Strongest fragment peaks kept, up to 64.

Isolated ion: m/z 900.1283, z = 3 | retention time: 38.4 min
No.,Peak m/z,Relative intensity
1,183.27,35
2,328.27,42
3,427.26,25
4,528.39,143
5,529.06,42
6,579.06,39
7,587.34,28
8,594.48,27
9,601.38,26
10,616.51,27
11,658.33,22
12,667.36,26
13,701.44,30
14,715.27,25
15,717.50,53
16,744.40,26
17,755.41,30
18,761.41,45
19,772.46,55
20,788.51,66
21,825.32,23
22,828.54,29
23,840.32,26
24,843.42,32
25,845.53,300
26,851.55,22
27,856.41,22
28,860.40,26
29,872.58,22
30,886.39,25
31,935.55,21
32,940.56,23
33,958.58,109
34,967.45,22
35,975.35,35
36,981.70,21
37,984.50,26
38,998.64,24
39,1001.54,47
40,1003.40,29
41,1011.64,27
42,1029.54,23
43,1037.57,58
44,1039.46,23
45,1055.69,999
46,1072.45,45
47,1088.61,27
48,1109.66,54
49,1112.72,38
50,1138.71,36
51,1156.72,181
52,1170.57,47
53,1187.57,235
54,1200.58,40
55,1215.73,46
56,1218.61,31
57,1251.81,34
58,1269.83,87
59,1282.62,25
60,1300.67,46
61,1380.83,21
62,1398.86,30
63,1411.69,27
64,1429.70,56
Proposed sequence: LVDVC(cam)NANDADLELTPIGATNIITR (firm, 99%)
Modifications: carbamidomethylation on C5 | Monoisotopic mass: 2697.3643 Da | Precursor error: -0.5 ppm | Observed mass: 2697.363 Da
Identified fragments: b3 = 328.27, b4 = 427.26, y10++ = 528.39, b5 = 587.34, y5 = 616.51, b6 = 701.44, y6 = 717.50, a7 = 744.40, b7-NH3 = 755.41, b7 = 772.46, y7 = 788.51, y8-NH3 = 828.54, y8 = 845.53, b8 = 886.39, y9 = 958.58, b9-NH3 = 984.50, b9 = 1001.54, y10 = 1055.69, b10 = 1072.45, y11-H2O = 1138.71, y11 = 1156.72, b11-NH3 = 1170.57, b11 = 1187.57, y12-H2O = 1251.81, y12 = 1269.83, b12-H2O = 1282.62, b12 = 1300.67, y13-H2O = 1380.83, y13 = 1398.86, b13-H2O = 1411.69, b13 = 1429.70

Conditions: Conditions of this sample: run type: fraction series; organism: Candidatus Nanohaloarchaeum antarcticus with Halorubrum lacusprofundi (enrichment co-culture); material: cells (whole cell protein extract); extract: SDS-PAGE gel slice, in-gel trypsin digest; fraction: gel slice 52-95 kDa. The sample was digested using trypsin. Spectra were acquired on Orbitrap Fusion Lumos. Low-resolution MS/MS; allow 0.5 m/z on fragment masses.